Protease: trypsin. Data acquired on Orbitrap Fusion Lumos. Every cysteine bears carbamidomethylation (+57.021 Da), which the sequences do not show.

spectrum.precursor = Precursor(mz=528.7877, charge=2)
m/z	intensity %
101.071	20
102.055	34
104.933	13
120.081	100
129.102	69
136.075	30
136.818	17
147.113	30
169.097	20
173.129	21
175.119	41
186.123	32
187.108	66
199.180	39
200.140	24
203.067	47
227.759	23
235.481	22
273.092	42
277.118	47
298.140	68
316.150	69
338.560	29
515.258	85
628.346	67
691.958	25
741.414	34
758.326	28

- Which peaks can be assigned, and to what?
  515.258 y4 | 316.150 b3 | 298.140 b3-H2O | 628.346 y5 | 203.067 b2 | 175.119 y1 | 741.414 y6 | 101.071 immonium Q

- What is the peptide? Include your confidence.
  DSLILPQDR (prob. 0.99)

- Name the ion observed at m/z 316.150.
  The ion b3 gives the peak at m/z 316.150; it corresponds to the first 3 residues (DSL), charge 1+.